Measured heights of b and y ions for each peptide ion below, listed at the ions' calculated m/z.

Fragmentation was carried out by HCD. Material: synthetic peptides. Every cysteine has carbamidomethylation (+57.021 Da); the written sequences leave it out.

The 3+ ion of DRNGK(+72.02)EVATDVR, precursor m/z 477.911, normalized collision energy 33
175.119	41	y1
245.635	1	y4++
272.135	2	b2
274.187	100	y2
322.162	7	b5++
386.178	3	b3
386.683	4	b6++
389.214	10	y3
443.200	11	b4
490.262	25	y4
561.299	63	y5
643.316	27	b5
660.367	20	y6
772.358	59	b6
789.410	13	y7
871.427	8	b7

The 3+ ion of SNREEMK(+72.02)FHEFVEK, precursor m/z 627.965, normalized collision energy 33
147.113	100	y1
202.082	15	b2
276.155	27	y2
358.183	8	b3
394.701	13	y6++
468.235	5	y7++
487.226	20	b4
522.292	14	y4
616.269	55	b5
616.280	55	b9++
651.335	20	y5
680.801	100	b10++
747.309	18	b6
754.335	61	b11++
788.394	18	y6
803.870	26	b12++
868.391	34	b13++
935.462	14	y7
947.425	27	b7
1094.494	34	b8
1231.552	8	b9

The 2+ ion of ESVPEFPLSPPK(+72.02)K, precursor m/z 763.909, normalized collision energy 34
147.113	9	y1
217.082	13	b2
316.150	2	b3
347.229	8	y2
419.755	5	y7++
444.282	13	y3
493.289	9	y8++
541.334	100	y4
606.337	8	y10++
628.366	30	y5
655.871	2	y11++
741.451	5	y6
838.503	76	y7
985.572	22	y8
1114.614	12	y9
1211.667	30	y10

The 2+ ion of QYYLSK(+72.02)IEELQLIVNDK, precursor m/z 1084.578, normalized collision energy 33
147.113	21	y1
262.140	32	y2
292.129	65	b2
376.183	70	y3
455.193	100	b3
475.251	91	y4
568.277	9	b4
588.335	48	y5
655.309	4	b5
701.419	34	y6
829.478	23	y7
855.425	6	b6
942.562	18	y8
968.509	3	b7
1071.604	21	y9
1200.647	57	y10
1313.731	38	y11
1513.847	17	y12
1600.879	28	y13
1713.963	10	y14
1877.027	5	y15

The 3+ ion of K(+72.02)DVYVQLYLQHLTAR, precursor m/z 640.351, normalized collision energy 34
175.119	15	y1
246.156	7	y2
299.177	11	y5++
316.150	87	b2
339.179	1	b5++
347.204	26	y3
363.206	3	y6++
403.208	1	b6++
415.219	67	b3
419.748	6	y7++
460.288	32	y4
501.280	14	y8++
557.822	13	y9++
578.282	15	b4
597.347	60	y5
621.851	10	y10++
671.385	16	y11++
677.350	9	b5
725.405	60	y6
752.917	12	y12++
802.451	4	y13++
805.409	9	b6
838.489	71	y7
859.965	3	y14++
918.493	7	b7
1001.553	100	y8
1081.556	1	b8
1114.637	62	y9
1242.695	47	y10
1341.764	14	y11
1504.827	2	y12

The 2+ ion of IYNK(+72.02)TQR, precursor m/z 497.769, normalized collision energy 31
175.119	11	y1
277.155	16	b2
302.674	1	y4++
303.178	6	y2
359.696	3	y5++
391.198	3	b3
404.225	17	y3
410.714	1	b6++
441.227	8	y6++
591.314	2	b4
604.341	19	y4
692.361	1	b5
718.384	100	y5
881.448	55	y6

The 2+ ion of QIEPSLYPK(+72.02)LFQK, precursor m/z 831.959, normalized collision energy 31
147.113	8	y1
242.150	9	b2
275.171	2	y2
371.193	9	b3
416.750	1	y6++
422.240	3	y3
498.282	1	y7++
535.324	6	y4
554.824	1	y8++
555.277	3	b5
621.342	2	b10++
646.866	2	y10++
668.361	1	b6
711.387	2	y11++
735.440	1	y5
832.493	100	y6
995.556	6	y7
1108.640	2	y8
1128.594	1	b9
1195.672	1	y9
1292.725	16	y10
1388.746	1	b11
1421.767	2	y11

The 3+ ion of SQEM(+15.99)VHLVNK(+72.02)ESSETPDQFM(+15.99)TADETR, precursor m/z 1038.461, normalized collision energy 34
175.119	40	y1
216.098	23	b2
276.167	38	y2
405.209	37	y3
492.176	9	b4
520.236	29	y4
591.273	18	y5
627.811	17	b10++
663.785	43	y11++
692.321	49	y6
692.332	49	b11++
714.309	15	y12++
728.303	20	b6
839.356	26	y7
841.387	30	b7
940.456	49	b8
986.425	32	y8
1054.499	27	b9
1114.483	17	y9
1229.510	17	y10
1254.615	20	b10
1326.563	100	y11
1383.657	34	b11
1427.611	20	y12
1686.764	12	b14

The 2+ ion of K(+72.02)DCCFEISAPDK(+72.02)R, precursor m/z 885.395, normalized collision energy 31
175.119	27	y1
316.150	48	b2
375.235	68	y2
490.262	8	y3
494.259	3	y8++
587.315	98	y4
658.352	33	y5
745.384	100	y6
785.337	2	y12++
858.468	48	y7
912.323	1	b6
987.511	43	y8
1134.579	37	y9
1569.667	4	y12

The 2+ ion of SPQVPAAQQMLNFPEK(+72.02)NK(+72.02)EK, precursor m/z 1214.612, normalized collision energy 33
147.113	8	y1
313.151	42	b3
412.219	44	b4
590.314	16	y4
790.430	17	y5
1016.526	100	y7
1163.594	39	y8
1277.637	29	y9
1390.721	21	y10
1848.916	14	y14

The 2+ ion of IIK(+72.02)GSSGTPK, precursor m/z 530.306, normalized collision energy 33
147.113	3	y1
227.175	15	b2
244.166	34	y2
345.213	3	y3
402.235	2	y4
408.727	3	b8++
417.222	18	y8++
427.292	9	b3
473.764	15	y9++
489.267	6	y5
576.299	8	y6
633.320	65	y7
833.436	100	y8
946.520	12	y9

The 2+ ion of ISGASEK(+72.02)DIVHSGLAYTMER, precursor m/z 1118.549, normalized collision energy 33
175.119	51	y1
201.123	5	b2
258.145	8	b3
435.202	8	y3
536.250	14	y4
545.257	5	b6
582.777	5	y10++
699.313	11	y5
745.373	6	b7
770.350	17	y6
846.425	9	y14++
860.400	26	b8
940.456	32	y8
989.981	6	y17++
1018.491	11	y18++
1027.488	63	y9
1062.007	12	y19++
1164.547	100	y10
1209.611	8	b11
1263.615	60	y11
1296.643	6	b12
1376.699	15	y12
1491.726	32	y13
1691.842	11	y14

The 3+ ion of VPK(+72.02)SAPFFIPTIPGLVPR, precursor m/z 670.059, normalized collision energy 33
175.119	3	y1
197.128	4	b2
272.172	6	y2
319.703	13	y6++
326.687	3	b6++
371.240	1	y3
376.245	2	y7++
397.245	6	b3
473.755	2	b8++
475.295	5	y9++
484.324	2	y4
541.346	8	y5
555.314	16	b5
638.398	100	y6
652.366	1	b6
751.482	7	y7
799.435	30	b7
852.530	10	y8
946.503	27	b8
949.583	93	y9
1059.587	12	b9
1062.667	1	y10

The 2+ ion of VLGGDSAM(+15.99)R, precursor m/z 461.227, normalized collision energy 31
175.119	4	y1
213.160	30	b2
240.615	1	y4++
270.181	3	b3
298.129	1	y5++
322.154	1	y2
326.640	1	y6++
327.203	1	b4
355.150	1	y7++
393.191	2	y3
411.692	6	y8++
442.230	1	b5
480.223	12	y4
529.262	1	b6
595.250	3	y5
600.299	1	b7
652.272	8	y6
709.293	100	y7
822.377	15	y8